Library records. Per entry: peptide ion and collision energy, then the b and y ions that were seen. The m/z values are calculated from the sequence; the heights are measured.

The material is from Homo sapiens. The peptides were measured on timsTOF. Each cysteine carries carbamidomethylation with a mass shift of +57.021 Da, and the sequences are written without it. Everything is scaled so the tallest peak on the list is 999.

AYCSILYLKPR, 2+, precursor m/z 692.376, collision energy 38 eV
<pre>
(395.138;999) (b3)
(400.267;490) (y3)
(482.170;430) (b4)
(513.351;369) (y4)
(595.254;430) (b5)
(676.414;466) (y5)
(708.339;212) (b6)
(789.498;775) (y6)
(989.614;327) (y8)
(1149.645;212) (y9)
</pre>

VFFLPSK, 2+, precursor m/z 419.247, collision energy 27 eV
<pre>
(234.145;450) (y2)
(247.144;437) (b2)
(331.198;999) (y3)
(444.282;272) (y4)
(591.350;361) (y5)
(738.419;682) (y6)
</pre>

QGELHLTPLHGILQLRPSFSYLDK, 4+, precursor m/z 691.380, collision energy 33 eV
<pre>
(375.224;543) (y3)
(563.804;652) (b10 2+)
(592.315;999) (b11 2+)
(677.362;659) (y11 2+)
(678.357;688) (b6)
(772.388;492) (y6)
(779.405;695) (b7)
(790.446;753) (y13 2+)
(818.956;413) (y14 2+)
(887.486;753) (y15 2+)
(944.028;348) (y16 2+)
(989.541;413) (b9)
(992.554;463) (y17 2+)
(1043.078;217) (y18 2+)
(1069.597;362) (b19 2+)
(1113.113;565) (b20 2+)
(1183.622;659) (b11)
(1353.716;362) (y11)
</pre>